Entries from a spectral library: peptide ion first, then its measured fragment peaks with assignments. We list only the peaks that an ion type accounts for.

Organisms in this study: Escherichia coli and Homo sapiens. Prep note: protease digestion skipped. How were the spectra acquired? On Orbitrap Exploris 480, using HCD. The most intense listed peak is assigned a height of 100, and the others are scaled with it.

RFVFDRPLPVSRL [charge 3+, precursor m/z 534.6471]
112.087 <18> <R-NH3 immonium>; 120.081 <100> <F immonium>; 132.102 <26> <y1>; 286.181 <13> <y5++>; 402.711 <13> <b6-NH3++>;
411.225 <90> <b6++>; 451.238 <15> <b7-NH3++>; 469.302 <62> <y8++>; 516.295 <29> <b8++>; 528.646 <14> <precursor-H2O+++>;
528.974 <79> <precursor-NH3+++>; 550.314 <17> <b4>; 571.358 <86> <y5>; 600.356 <25> <y10++>; 614.354 <27> <b10++>;
649.885 <16> <y11++>; 650.389 <17> <y11++ isotope>; 657.871 <21> <b11++>; 665.342 <64> <b5>; 723.420 <36> <y12++>;
727.413 <16> <b12-NH3++>; 781.495 <89> <y7>; 804.416 <39> <b6-NH3>
Conf.: 99%